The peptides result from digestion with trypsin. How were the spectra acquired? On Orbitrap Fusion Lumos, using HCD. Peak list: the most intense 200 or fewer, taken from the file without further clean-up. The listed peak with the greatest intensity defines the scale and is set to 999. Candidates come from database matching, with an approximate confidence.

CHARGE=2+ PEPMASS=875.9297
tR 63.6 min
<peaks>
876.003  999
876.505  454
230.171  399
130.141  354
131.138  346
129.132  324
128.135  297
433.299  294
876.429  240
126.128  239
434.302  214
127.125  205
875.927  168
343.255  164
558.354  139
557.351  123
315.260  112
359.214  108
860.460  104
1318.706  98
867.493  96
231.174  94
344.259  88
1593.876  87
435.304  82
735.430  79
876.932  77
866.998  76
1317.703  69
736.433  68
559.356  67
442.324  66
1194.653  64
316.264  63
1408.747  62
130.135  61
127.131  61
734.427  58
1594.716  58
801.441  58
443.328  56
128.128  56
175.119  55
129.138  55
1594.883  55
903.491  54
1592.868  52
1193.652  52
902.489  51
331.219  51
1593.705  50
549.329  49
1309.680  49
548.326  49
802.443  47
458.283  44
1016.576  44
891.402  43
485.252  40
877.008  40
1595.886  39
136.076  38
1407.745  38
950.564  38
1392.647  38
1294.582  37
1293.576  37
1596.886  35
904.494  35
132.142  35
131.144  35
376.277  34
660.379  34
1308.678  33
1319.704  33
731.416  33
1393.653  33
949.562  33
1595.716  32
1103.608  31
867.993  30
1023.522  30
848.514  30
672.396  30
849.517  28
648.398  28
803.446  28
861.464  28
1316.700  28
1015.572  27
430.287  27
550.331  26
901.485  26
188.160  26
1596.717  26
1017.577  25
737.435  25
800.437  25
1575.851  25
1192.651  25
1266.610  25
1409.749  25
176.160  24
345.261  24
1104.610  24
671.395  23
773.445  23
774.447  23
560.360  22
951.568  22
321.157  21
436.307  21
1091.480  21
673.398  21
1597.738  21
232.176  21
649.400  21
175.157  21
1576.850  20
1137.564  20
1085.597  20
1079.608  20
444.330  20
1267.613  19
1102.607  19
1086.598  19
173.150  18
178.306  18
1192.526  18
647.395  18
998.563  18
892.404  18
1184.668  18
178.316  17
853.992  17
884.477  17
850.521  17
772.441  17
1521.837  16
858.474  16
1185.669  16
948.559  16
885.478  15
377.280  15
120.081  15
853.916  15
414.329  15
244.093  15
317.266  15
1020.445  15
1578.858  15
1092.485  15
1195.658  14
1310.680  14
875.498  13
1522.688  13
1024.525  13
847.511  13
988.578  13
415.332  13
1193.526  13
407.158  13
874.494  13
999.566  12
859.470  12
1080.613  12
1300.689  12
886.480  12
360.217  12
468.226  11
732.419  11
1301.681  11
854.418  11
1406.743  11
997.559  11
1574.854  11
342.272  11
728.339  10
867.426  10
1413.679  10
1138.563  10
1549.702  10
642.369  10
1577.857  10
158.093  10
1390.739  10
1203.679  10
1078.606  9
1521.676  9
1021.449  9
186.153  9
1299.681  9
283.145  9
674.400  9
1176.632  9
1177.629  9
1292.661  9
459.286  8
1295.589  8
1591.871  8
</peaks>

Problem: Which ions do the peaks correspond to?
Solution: cleaved tag 230.171, tag reporter 130.141, tag reporter 131.138, tag reporter 129.132, tag reporter 128.135, parent++ isotope 876.429, tag reporter 126.128, tag reporter 127.125, parent++ 875.927, b1+ 359.214, b6+ 860.460, cleaved tag isotope 231.174, parent++ 2nd isotope 876.932, tag reporter 130.135, tag reporter 127.131, tag reporter 128.128, y1+ 175.119, tag reporter 129.138, a1+ 331.219, b2+ 458.283, y6+ 891.402, y3+ 485.252, imm. Y 136.076, y11+ 1392.647, y10+ isotope 1294.582, y10+ 1293.576, tag reporter isotope 132.142, tag reporter 131.144, b4+ 660.379, b5+ 731.416, y11+ isotope 1393.653, b7+ 1023.522, b6+ isotope 861.464, a2+ 430.287, b9+ 1266.610, y2-NH3+ 321.157, y8+ 1091.480, cleaved tag 2nd isotope 232.176, b8+ 1137.564, b9+ isotope 1267.613, y9+ 1192.526, y6+ isotope 892.404, imm. F 120.081, y7+ 1020.445, y8+ isotope 1092.485, b7+ isotope 1024.525, y9+ isotope 1193.526, b1+ isotope 360.217, y3-NH3+ 468.226, b5+ isotope 732.419, y5+ 728.339, parent-NH3++ 867.426, b10+ 1413.679, b8+ isotope 1138.563, b4-H2O+ 642.369, y1-NH3+ 158.093, y7+ isotope 1021.449, b2+ isotope 459.286, y10+ 2nd isotope 1295.589

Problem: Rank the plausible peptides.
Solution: [TMT6plex]-EVTTAEYNEFYR
Estimated probability: 0.99
Probably mixed in: [TMT6plex]-IVDNETISVDGK[TMT6plex] (2+), giving y1+ 376.277, y2+ 433.299, b2+ 442.324, y3+ 548.326, b3+ 557.351, y4+ 647.395, b4+ 671.395, y5+ 734.427, b5+ 800.437, y6+ 847.511, b6+ 901.485, y7+ 948.559